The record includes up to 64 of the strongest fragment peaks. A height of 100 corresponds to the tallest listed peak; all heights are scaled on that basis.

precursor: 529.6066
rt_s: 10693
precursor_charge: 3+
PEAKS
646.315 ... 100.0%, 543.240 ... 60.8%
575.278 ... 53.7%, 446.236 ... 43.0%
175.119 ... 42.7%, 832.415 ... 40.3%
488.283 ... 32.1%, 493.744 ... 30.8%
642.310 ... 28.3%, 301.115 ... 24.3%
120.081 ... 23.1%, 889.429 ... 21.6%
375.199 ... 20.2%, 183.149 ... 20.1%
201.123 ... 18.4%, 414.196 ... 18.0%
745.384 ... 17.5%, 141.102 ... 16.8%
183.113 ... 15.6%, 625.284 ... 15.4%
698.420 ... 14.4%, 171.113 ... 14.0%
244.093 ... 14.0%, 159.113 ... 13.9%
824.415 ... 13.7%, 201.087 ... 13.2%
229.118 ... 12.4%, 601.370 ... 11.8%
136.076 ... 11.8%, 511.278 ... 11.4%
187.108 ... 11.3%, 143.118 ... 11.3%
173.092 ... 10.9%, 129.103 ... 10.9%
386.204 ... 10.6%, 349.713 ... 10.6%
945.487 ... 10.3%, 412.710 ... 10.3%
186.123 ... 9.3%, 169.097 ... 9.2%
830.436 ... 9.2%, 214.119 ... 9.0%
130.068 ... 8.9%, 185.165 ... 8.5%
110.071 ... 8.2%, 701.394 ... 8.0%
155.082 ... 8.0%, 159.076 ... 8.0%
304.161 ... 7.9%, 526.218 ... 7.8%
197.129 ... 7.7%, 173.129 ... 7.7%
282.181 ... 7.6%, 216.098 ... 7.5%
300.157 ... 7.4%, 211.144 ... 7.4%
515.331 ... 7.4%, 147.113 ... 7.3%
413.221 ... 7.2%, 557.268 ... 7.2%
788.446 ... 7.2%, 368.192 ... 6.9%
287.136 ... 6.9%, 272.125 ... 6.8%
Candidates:
  (cam)-ADGLEVLSVAEAAER - more likely than not
  AD(cam)GLEVLSVAEAAER - less likely
Labelled peaks under the best match: 646.315 is y6, 543.240 is b5, 575.278 is y5, 446.236 is y4, 175.119 is y1, 832.415 is y8, 642.310 is b6, 301.115 is b3, 375.199 is y3, 201.123 is internal LS, 414.196 is b4, 745.384 is y7, 183.113 is internal LS-H2O, 171.113 is internal GL, 244.093 is b2, 159.113 is internal SV-CO, 824.415 is b8-H2O, 201.087 is internal AE, 229.118 is internal EV, 187.108 is internal SV, 143.118 is internal GL-CO, 173.092 is internal AE-CO, 386.204 is a4, 169.097 is internal SV-H2O, 304.161 is y2, 173.129 is internal LS-CO, 216.098 is a2, 300.157 is internal GLE, 557.268 is y5-H2O, 287.136 is y2-NH3, 272.125 is internal AEA

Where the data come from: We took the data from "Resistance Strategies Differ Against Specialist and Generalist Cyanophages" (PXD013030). The sample: organism: Synechococcus; treatment: cyanophage infection. Digestion was done with trypsin. Peptides were fragmented with HCD and the spectra were recorded on Q Exactive.